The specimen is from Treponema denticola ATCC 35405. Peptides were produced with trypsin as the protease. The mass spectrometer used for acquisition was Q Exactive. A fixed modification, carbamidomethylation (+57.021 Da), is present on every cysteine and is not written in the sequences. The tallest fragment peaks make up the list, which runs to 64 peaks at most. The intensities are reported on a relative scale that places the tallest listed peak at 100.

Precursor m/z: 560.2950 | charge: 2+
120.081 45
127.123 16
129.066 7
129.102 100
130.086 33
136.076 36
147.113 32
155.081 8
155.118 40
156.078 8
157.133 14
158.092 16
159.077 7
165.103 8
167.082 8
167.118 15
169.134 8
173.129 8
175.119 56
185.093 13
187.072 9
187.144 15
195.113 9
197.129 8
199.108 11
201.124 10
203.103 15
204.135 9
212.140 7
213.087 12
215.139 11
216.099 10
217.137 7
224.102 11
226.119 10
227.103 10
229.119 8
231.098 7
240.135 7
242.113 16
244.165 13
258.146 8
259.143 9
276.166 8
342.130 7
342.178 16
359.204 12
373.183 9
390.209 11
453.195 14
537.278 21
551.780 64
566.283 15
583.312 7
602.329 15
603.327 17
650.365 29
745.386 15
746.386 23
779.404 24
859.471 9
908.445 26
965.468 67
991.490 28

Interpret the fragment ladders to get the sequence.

The precursor, m/z 560.2950 with charge state 2+, has neutral mass 1118.575 Da.

y series (read from the C-terminus; start 19.018, water plus a proton):
y1 175.119: +156.101 = R
y2 276.166: +101.047 = T
y3 390.209: +114.043 = N
y4 537.278: +147.069 = F
y5 650.365: +113.087 = L/I
y6 779.404: +129.039 = E
y7 908.445: +129.041 = E
y8 965.468: +57.023 = G
Delta (MH+ - last y): 154.11 = K with the terminal +26.02

With a proton (1.007) as the starting point, the b ladder from the N-terminus reads:
b1 155.118: +154.111 = K with the terminal +26.02
b2 212.140: +57.022 = G
b ion 583.312: +371.172 = a gap of unknown composition

Matched peptide: [+26.0157]-KGEELFNTR. Calculated mass: 1118.572 Da. Caveat: nothing in these steps tells L from I.

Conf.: 0.90
Ions assigned:
175.119	y1
276.166	y2
390.209	y3
537.278	y4
650.365	y5
779.404	y6
908.445	y7
965.468	y8
155.118	b1
212.140	b2
583.312	b5
158.092	y1-17
259.143	y2-17
373.183	y3-17
195.113	b2-17
453.195	b4-17
227.103	b4-17(2+)
566.283	b5-17
127.123	a1
551.780	parent-17(2+)
159.077	internal GE-28
187.072	internal GE
216.099	internal NT
120.081	imm F